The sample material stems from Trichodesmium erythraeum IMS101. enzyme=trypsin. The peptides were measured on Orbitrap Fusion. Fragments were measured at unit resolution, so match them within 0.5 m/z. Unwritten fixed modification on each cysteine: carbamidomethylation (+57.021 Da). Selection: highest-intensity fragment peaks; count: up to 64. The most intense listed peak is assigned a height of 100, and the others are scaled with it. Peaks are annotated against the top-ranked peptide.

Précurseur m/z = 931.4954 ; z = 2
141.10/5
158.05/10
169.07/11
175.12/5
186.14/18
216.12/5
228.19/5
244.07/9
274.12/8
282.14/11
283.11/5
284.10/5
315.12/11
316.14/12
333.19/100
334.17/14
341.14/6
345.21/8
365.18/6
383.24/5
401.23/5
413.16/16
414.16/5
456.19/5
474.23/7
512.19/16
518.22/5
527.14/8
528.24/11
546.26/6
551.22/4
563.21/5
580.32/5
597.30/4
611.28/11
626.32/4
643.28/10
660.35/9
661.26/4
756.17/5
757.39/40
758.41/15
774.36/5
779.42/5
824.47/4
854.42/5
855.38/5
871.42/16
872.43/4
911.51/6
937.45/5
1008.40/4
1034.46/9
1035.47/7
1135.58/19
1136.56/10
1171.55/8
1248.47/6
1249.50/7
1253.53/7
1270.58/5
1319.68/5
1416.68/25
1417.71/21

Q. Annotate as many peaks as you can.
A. 345.21 (y3) | 474.23 (y4) | 660.35 (y5) | 757.39 (y6) | 871.42 (y7) | 1034.46 (y8) | 1135.58 (y9) | 1319.68 (y11) | 1416.68 (y12) | 186.14 (b2) | 333.19 (b3) | 228.19 (y2-H2O) | 456.19 (y4-H2O) | 643.28 (y5-NH3) | 854.42 (y7-NH3) | 169.07 (b2-NH3) | 315.12 (b3-H2O) | 316.14 (b3-NH3) | 597.30 (b6-NH3) | 158.05 (a2) | 661.26 (y5 M+1) | 758.41 (y6 M+1) | 872.43 (y7 M+1) | 1035.47 (y8 M+1) | 1136.56 (y9 M+1) | 1417.71 (y12 M+1)

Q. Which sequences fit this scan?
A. NAFLPAITYNPWEVVK
Probability: 99%
Runners-up: none

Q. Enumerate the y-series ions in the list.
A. y3, y4, y5, y6, y7, y8, y9, y11 and y12.